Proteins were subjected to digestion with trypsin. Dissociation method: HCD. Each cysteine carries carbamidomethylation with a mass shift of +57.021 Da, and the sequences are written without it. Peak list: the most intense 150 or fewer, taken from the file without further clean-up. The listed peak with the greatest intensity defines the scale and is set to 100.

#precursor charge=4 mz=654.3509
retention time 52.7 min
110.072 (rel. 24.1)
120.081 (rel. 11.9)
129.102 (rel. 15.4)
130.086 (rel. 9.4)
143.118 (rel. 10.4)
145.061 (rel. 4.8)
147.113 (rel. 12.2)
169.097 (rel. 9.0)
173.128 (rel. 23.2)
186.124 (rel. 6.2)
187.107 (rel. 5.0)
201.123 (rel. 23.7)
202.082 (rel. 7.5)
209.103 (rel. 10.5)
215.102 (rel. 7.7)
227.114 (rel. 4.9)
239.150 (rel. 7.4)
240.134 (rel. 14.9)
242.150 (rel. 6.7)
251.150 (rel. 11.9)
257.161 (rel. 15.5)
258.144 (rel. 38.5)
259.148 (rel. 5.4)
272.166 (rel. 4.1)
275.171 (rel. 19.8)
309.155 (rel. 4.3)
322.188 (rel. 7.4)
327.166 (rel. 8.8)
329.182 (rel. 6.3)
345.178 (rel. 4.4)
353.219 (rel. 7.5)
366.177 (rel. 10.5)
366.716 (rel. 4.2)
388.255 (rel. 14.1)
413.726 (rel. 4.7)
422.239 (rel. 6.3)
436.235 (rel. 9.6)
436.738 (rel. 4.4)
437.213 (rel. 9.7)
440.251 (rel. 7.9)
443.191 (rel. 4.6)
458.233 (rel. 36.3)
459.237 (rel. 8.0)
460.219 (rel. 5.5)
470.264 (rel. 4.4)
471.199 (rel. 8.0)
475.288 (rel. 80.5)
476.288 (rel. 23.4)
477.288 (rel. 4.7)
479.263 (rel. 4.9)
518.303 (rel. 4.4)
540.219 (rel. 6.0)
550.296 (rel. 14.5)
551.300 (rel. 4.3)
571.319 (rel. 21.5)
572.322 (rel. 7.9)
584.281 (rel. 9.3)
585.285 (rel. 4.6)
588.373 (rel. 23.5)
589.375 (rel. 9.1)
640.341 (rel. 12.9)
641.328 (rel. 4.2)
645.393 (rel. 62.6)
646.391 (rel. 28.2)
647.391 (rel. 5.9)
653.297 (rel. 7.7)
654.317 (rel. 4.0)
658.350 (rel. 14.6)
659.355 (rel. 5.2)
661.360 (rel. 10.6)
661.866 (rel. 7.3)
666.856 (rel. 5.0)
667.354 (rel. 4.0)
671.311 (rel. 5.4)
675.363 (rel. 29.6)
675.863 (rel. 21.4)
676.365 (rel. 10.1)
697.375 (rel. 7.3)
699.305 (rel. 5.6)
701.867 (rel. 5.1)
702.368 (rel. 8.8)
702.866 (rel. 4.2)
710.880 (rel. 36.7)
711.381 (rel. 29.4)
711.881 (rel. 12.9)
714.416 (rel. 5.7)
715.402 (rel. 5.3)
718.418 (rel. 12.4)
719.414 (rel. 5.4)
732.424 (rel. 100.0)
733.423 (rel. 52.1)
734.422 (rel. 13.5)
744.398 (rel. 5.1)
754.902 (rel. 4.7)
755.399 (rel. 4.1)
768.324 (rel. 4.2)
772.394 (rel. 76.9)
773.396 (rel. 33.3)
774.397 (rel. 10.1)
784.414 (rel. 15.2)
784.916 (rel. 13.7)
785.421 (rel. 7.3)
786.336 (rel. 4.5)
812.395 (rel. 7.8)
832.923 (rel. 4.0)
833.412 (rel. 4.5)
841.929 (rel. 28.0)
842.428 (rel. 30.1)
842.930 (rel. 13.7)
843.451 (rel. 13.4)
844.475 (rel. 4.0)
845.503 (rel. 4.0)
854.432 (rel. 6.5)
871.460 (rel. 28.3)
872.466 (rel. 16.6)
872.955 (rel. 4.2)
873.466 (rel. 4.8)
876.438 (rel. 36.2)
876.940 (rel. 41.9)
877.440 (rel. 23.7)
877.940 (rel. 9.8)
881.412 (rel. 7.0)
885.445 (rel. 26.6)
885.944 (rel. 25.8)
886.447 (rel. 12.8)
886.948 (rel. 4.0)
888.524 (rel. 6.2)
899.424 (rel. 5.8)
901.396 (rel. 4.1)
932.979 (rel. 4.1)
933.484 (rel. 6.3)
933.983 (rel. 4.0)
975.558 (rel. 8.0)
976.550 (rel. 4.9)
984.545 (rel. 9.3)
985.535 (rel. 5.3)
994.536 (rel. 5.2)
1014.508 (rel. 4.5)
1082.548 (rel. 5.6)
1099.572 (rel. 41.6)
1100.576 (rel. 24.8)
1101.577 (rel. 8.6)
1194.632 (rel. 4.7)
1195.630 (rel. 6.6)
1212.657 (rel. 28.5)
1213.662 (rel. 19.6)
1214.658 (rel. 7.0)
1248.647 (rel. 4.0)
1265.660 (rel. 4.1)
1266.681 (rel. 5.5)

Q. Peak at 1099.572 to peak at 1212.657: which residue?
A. That is a gap of 113.085, so it matches leucine or isoleucine (L/I) (residue mass 113.084).

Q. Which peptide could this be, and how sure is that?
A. SRVDLSNVLDLHAFDSLSGISLQK (0.99)

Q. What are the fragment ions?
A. {"732.424": "y7", "475.288": "y4", "772.394": "b7", "645.393": "y6", "733.423": "y7 13C", "876.940": "b16-H2O²⁺ 13C", "1099.572": "b10", "258.144": "y2-NH3", "710.880": "b13²⁺", "458.233": "b4", "876.438": "b16-H2O²⁺", "773.396": "b7 13C", "842.428": "b15²⁺ 13C", "675.363": "b12²⁺", "711.381": "b13²⁺ 13C", "1212.657": "b11", "871.460": "b8", "646.391": "y6 13C", "841.929": "b15²⁺", "885.445": "b16²⁺", "885.944": "b16²⁺ 13C", "1100.576": "b10 13C", "110.072": "immonium H", "877.440": "b16-H2O²⁺ 13C2", "201.123": "internal-LS", "588.373": "y5", "476.288": "y4 13C", "173.128": "internal-LS-CO", "571.319": "b5", "675.863": "b12²⁺ 13C", "275.171": "y2", "1213.662": "b11 13C", "872.466": "b8 13C", "257.161": "y2-H2O", "129.102": "y1-H2O", "784.414": "b14²⁺", "658.350": "b6", "550.296": "b10²⁺", "388.255": "y3", "842.930": "b15²⁺ 13C2", "784.916": "b14²⁺ 13C", "734.422": "y7 13C2", "711.881": "b13²⁺ 13C2", "640.341": "b6-H2O", "886.447": "b16²⁺ 13C2", "147.113": "y1", "251.150": "internal-LH", "120.081": "immonium F", "209.103": "internal-HA", "366.177": "internal-DLH", "676.365": "b12²⁺ 13C2", "774.397": "b7 13C2", "877.940": "b16-H2O²⁺ 13C3", "437.213": "internal-DLHA", "436.235": "b8²⁺", "130.086": "y1-NH3", "984.545": "b9", "589.375": "y5 13C", "702.368": "b13-NH3²⁺", "1101.577": "b10 13C2", "459.237": "b4 13C", "471.199": "internal-HAFD", "572.322": "b5 13C", "215.102": "internal-VD", "202.082": "internal-SN", "322.188": "internal-LHA", "785.421": "b14²⁺ 13C2", "1214.658": "b11 13C2", "242.150": "internal-LQ", "1195.630": "b11-NH3", "854.432": "b8-NH3", "329.182": "internal-SLQ", "933.484": "b17-H2O²⁺ 13C", "647.391": "y6 13C2", "714.416": "y7-H2O", "1082.548": "b10-NH3", "259.148": "y2-NH3 13C", "715.402": "y7-NH3", "659.355": "b6 13C", "744.398": "a7", "701.867": "y13²⁺", "187.107": "internal-VD-CO", "227.114": "b2-NH3", "479.263": "internal-LDLH", "873.466": "b8 13C2", "145.061": "internal-SG", "1194.632": "y11", "477.288": "y4 13C2", "833.412": "b15-NH3²⁺", "345.178": "internal-SLSG", "436.738": "b8²⁺ 13C", "366.716": "y7²⁺", "641.328": "b6-NH3", "702.866": "b13-NH3²⁺ 13C", "932.979": "b17-H2O²⁺", "1248.647": "y12-NH3", "845.503": "y8", "933.983": "b17-H2O²⁺ 13C2", "886.948": "b16²⁺ 13C3", "832.923": "b15-H2O²⁺"}

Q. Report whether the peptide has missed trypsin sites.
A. 1 missed, following R2.

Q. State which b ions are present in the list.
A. b4, b5, b6, b7, b8, b9, b10, b11, b12, b13, b14, b15 and b16.